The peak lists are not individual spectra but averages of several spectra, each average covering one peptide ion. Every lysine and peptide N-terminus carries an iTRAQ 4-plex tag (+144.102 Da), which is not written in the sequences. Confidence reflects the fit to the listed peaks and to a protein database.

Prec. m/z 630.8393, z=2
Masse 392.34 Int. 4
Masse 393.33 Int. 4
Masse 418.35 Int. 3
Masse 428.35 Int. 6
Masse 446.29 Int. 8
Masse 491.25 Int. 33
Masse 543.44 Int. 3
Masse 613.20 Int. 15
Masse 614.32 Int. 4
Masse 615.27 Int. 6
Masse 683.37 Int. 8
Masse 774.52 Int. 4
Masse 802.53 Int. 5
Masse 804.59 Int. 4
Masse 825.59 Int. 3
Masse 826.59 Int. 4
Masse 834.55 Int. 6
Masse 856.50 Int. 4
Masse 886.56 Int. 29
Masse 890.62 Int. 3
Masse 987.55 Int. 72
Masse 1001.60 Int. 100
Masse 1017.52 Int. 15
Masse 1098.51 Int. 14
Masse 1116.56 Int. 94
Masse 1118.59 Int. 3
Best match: ETDGYFIK
Estimated confidence: 0.90
Modified residues: only the fixed ones
Formula: C53[13C]6H89N11[15N]2O17
Bond coverage: 2 of 7
Protein match: Glucose-1-phosphate adenylyltransferase small subunit, chloroplastic (APS1, P55228)
Protein's organism: Arabidopsis thaliana
Order not shown by the fragments: D3-K8
Labelled peaks:
Masse 392.34 Int. 4 ?
Masse 393.33 Int. 4 ?
Masse 418.35 Int. 3 ?
Masse 428.35 Int. 6 ?
Masse 446.29 Int. 8 ?
Masse 491.25 Int. 33 ?
Masse 543.44 Int. 3 ?
Masse 613.20 Int. 15 ?
Masse 614.32 Int. 4 ?
Masse 615.27 Int. 6 ?
Masse 683.37 Int. 8 ?
Masse 774.52 Int. 4 ?
Masse 802.53 Int. 5 ?
Masse 804.59 Int. 4 ?
Masse 825.59 Int. 3 ?
Masse 826.59 Int. 4 ?
Masse 834.55 Int. 6 ?
Masse 856.50 Int. 4 ?
Masse 886.56 Int. 29 y6
Masse 890.62 Int. 3 ?
Masse 987.55 Int. 72 y7
Masse 1001.60 Int. 100 ?
Masse 1017.52 Int. 15 ?
Masse 1098.51 Int. 14 ?
Masse 1116.56 Int. 94 ?
Masse 1118.59 Int. 3 ?

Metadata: The analysed material came from Arabidopsis thaliana. For these spectra the fragmentation method was CID. The fragment scans are low resolution (about ±0.5 m/z).